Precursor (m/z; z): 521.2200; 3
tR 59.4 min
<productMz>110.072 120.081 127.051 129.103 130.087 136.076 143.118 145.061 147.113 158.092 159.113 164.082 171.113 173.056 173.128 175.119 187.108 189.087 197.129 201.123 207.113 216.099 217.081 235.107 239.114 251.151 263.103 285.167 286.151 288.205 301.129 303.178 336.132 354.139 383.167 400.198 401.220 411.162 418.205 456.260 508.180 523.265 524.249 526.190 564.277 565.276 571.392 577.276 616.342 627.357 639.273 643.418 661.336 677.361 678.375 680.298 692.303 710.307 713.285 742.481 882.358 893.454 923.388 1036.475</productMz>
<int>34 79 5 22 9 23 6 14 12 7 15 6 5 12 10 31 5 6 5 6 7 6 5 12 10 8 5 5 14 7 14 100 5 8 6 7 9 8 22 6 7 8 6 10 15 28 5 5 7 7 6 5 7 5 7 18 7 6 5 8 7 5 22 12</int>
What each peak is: 175.119 y1 | 303.178 y2 | 418.205 y3 | 565.276 y4 | 680.298 y5 | 923.388 y8 | 1036.475 y9 | 173.056 b2 | 526.190 b5 | 639.273 b6 | 882.358 b9 | 158.092 y1-NH3 | 285.167 y2-H2O | 286.151 y2-NH3 | 400.198 y3-H2O | 508.180 b5-H2O | 145.061 a2 | 143.118 int. LG-CO | 171.113 int. LG | 189.087 int. DT-CO | 217.081 int. DT | 235.107 int. DF-CO | 239.114 int. TH | 251.151 int. HL | 263.103 int. DF | 336.132 int. DTH-H2O | 354.139 int. DTH | 411.162 int. GDTH | 110.072 Imm-H | 120.081 Imm-F
Proposed peptide: N[+0.9840]GDTHLGGEDFDQR
Estimated probability: 0.99
Chemical formula: C63H92N20O27
Monoisotopic mass: 1560.6441 Da
Precursor mass error: -3.8 ppm
From protein: Endoplasmic reticulum chaperone BiP (HSPA5, P11021)
Organism: Homo sapiens
Measured neutral mass: 1560.638 Da

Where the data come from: Biological source: Homo sapiens. Sample details: material: colon mucosa biopsy (sigmoid); clinical group: ulcerative colitis (non-inflamed tissue); method: nanoLC C18, Q Exactive Plus, positive DDA, label-free. The method of fragmentation was HCD.